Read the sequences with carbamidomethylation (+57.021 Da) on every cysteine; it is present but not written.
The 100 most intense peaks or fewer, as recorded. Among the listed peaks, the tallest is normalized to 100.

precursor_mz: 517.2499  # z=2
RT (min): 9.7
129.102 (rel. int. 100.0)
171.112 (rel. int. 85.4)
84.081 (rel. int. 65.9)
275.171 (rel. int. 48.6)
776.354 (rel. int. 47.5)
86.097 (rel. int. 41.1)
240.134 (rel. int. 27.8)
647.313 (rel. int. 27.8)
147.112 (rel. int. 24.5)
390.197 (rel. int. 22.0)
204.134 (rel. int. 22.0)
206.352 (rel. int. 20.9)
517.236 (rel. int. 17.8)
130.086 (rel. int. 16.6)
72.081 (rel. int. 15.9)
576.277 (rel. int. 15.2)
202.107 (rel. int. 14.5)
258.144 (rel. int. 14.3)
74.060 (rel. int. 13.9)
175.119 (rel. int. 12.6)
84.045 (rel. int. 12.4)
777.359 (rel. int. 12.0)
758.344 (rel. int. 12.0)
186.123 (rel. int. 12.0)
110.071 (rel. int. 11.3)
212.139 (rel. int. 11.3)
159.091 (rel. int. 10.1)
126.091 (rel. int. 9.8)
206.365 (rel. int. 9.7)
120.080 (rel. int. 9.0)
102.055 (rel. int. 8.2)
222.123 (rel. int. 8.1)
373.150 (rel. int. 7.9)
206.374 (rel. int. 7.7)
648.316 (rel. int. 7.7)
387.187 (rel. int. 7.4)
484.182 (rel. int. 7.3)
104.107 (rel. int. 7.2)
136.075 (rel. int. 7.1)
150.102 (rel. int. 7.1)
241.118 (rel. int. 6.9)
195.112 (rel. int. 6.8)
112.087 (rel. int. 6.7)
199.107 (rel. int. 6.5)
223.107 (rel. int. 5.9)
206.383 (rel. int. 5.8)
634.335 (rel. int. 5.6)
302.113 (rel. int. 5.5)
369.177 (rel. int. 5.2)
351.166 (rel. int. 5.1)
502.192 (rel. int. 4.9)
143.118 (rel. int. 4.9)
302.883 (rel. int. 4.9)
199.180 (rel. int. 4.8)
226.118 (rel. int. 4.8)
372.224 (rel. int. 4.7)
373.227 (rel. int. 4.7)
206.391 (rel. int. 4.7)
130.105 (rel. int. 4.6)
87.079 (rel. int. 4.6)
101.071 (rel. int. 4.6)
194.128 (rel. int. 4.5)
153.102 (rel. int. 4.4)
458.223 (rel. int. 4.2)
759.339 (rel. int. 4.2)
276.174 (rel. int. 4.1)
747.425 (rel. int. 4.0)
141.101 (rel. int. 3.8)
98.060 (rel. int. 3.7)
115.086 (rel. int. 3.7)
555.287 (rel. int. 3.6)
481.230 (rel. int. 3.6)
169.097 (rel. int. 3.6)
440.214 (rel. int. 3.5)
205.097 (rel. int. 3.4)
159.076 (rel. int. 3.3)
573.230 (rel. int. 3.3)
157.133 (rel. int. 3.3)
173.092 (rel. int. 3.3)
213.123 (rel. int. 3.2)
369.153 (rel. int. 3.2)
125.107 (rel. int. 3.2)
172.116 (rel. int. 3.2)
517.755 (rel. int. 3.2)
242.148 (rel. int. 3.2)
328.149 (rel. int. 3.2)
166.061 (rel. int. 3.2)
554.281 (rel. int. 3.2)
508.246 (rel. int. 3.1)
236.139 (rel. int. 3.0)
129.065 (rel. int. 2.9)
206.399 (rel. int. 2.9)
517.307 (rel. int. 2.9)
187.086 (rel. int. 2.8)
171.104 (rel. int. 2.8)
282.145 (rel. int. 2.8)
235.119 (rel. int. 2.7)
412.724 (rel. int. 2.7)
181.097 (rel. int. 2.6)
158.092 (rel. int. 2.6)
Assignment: [Acetyl]-SKEAWDAGK (confidence 90%)
Mods: acetylation on the N-terminus
Calculated mass: 1032.4876 Da
Share of listed intensity explained: 52%
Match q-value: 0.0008
Protein: Acetyl-CoA acetyltransferase, mitochondrial (Acat1, Q8QZT1)
Species: Mus musculus
Order not shown by the fragments: S1-K2
Interpreted peaks: imm(E-H2O) 84.045 | imm(K-NH3) 84.081 | a1 102.055 | y1-H2O 129.102 | y1-NH3 130.086 | y1-H2O 13C 130.105 | y1 147.112 | imm(W) 159.091 | y2-H2O 186.123 | y4-NH3^2 187.086 | y2 204.134 | b2-H2O 240.134 | b2-NH3 241.118 | b2 258.144 | y3 275.171 | y3 13C 276.174 | b3-H2O 369.177 | int. AWD 373.150 | b3 387.187 | y4 390.197 | b4-H2O 440.214 | b4 458.223 | int. EAWD 502.192 | precursor-H2O^2 508.246 | y5 576.277 | y6 647.313 | y6 13C 648.316 | y7-H2O 758.344 | y7 776.354 | y7 13C 777.359

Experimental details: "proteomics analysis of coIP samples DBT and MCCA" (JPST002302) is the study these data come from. Species sampled: Mus musculus. The peptides come from proteins digested with trypsin. The mass spectrometer used was Q Exactive, with HCD as the fragmentation method.